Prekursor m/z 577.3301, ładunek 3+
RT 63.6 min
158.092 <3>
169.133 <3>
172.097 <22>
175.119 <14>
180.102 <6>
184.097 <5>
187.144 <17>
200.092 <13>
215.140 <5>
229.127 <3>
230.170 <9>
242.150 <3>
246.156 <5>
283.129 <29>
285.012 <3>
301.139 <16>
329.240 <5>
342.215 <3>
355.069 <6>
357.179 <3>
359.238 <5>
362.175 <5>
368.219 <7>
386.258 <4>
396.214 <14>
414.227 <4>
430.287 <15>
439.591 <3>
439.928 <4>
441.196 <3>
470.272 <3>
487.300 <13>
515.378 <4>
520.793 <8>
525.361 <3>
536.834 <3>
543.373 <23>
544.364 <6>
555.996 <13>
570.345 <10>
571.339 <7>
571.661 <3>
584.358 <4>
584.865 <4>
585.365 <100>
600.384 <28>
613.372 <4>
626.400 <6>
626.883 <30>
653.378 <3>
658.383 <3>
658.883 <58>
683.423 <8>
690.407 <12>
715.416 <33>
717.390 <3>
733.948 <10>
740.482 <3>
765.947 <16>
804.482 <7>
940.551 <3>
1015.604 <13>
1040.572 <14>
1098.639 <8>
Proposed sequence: [TMT6plex]-VTIM[Oxidation]PK[Succinyl]DIQLAR (probable)
Mods: a TMT 6/10/11-plex tag on the N-terminus, oxidation on M4 and succinylation on K6 | Formula: C73[13C]4H133N18[15N]O23S | Mass error: +2.2 ppm | Share of listed intensity explained: 32% | Precursor neutral mass: 1728.968 Da | Stretches of unproven order: P5-K6
Fragment assignments:
175.119,y1
246.156,y2
359.238,y3
487.300,y4
600.384,y5
715.416,y6
1040.572,y8
520.793,y8^2
329.240,b1
430.287,b2
543.373,b3
690.407,b4
158.092,y1-NH3
229.127,y2-NH3
342.215,y3-NH3
470.272,y4-NH3
525.361,b3-H2O
515.378,a3
555.996,p-CH4SO^3
571.661,p-NH3^3
357.179,DIQ internal
362.175,TIM[Oxidation] internal
441.196,PK[Succinyl]D internal
230.170,whole tag

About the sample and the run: Species in the dataset: Homo sapiens and Rattus norvegicus. Proteins were cut into peptides with Arg-C. Spectra were recorded on Orbitrap Fusion Lumos using HCD fragmentation.